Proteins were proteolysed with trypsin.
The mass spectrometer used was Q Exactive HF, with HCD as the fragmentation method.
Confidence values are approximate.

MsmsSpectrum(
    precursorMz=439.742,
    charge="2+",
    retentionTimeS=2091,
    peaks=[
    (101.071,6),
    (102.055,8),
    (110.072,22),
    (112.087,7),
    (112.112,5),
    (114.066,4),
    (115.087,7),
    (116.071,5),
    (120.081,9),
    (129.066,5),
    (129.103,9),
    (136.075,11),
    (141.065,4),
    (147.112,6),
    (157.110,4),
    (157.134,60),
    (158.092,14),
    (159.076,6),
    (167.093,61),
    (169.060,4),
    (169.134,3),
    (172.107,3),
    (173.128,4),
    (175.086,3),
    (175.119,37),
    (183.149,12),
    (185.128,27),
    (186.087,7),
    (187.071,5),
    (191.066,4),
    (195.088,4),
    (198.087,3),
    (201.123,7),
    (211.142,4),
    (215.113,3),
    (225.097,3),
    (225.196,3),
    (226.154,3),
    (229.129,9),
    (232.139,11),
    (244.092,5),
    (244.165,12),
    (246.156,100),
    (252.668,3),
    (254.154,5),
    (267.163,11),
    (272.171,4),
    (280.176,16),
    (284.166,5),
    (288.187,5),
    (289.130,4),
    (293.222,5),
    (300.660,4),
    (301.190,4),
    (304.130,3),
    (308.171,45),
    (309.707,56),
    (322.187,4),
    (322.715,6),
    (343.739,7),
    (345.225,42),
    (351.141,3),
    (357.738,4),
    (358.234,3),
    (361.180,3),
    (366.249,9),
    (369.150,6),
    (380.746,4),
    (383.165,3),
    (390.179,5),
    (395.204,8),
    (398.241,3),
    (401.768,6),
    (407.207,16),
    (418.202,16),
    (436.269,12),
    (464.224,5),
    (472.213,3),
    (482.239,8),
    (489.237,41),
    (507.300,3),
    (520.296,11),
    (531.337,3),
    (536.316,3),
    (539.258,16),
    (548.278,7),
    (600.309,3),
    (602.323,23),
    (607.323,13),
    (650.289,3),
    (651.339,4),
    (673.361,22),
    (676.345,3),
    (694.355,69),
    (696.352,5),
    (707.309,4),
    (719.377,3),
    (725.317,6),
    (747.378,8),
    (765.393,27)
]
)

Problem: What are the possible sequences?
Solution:
- LASSITMR: high

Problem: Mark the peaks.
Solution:
Imm-R-NH3	112.09
y1-H2O	157.11
a2	157.13
y1-NH3	158.09
y1	175.12
b2	185.13
a3	244.17
y2-NH3	289.13
y3-NH3	390.18
y3	407.21
y4	520.30
y5	607.32
y6-H2O	676.35
y6	694.36
y7-H2O	747.38
y7	765.39

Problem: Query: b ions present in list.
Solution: b2.